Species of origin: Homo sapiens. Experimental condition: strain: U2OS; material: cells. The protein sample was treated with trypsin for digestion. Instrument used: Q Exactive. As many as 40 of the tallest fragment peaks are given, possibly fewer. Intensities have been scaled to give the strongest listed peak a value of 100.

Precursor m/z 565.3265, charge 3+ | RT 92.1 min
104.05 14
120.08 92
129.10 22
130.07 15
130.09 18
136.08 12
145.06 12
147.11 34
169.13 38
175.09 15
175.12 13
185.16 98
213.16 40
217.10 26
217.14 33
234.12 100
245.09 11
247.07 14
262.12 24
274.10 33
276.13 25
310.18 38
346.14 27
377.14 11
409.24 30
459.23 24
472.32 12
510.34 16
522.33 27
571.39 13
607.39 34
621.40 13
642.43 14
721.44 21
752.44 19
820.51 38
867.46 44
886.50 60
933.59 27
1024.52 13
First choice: VLSGEFQIVNPHLLK (confidence 0.99)
Mods: none; Formula: C79H128N20O21; Theoretical neutral mass: 1692.9563 Da; Error: +0.8 ppm; Matched intensity: 40%; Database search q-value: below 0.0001; Protein: Ribonucleoside-diphosphate reductase large subunit (RRM1, P23921); Residues: 629-643
Interpreted peaks:
Imm-F: 120.08
y1-H2O: 129.10
y1-NH3: 130.09
y1: 147.11
a2: 185.16
b2: 213.16
internal-SGE: 274.10
y4: 510.34
y5: 607.39
y6: 721.44
y7: 820.51
y8: 933.59
Probably mixed in: NFDMVIVYK, charge 2, m/z 564.79; its peaks: b2 262.12, y2 310.18, b3 377.14, y3 409.24, y4 522.33, y5 621.40, y6 752.44, y7 867.46